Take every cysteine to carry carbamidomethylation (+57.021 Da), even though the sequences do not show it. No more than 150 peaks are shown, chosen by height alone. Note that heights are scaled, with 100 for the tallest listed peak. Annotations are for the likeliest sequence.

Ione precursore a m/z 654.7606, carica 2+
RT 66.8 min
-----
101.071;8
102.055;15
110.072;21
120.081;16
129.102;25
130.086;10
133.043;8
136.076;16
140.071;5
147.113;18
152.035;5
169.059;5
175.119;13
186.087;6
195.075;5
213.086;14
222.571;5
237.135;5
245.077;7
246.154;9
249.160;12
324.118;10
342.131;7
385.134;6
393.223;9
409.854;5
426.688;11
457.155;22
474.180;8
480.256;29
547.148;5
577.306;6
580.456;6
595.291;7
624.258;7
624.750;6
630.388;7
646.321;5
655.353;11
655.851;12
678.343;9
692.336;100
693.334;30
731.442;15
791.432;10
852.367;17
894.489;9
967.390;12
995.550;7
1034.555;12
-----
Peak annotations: y1+ +R 175.119, y2+ +A 246.154, y3+ +F 393.223, y4+ +S 480.256, y5+ +D 595.291, y6+ +P 692.336, y7+ +C 852.367, y7++ 426.688, y8+ +D 967.390, b2+ +(-17.03)-QT 213.086, b3+ +E 342.131, b4+ +D 457.155, b2-H2O+ 195.075, b3-H2O+ 324.118, internal ED 245.077, immonium Q 101.071, immonium E 102.055, immonium F 120.081, immonium C(cam) 133.043, y6+ iso1 693.334
Possible sequences:
1) (-17.03)-QTEDCPDSFAR (almost certain)
Theoretical neutral mass: 1307.5088 Da
Intensity explained: 56%
Backbone bonds with an ion: 9 of 10
From protein: Electron carrier protein (BATR1942_02915, A0ABN3Z7X8)
Protein's organism: Bacillus atrophaeus

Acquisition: Source organism: Bacillus atrophaeus ATCC 9372. Conditions of this sample: strain: ATCC 9372; material: spores; extract: SDS-PAGE single band, trypsin digest. Peptides were generated by digestion with trypsin. The data come from Q Exactive HF.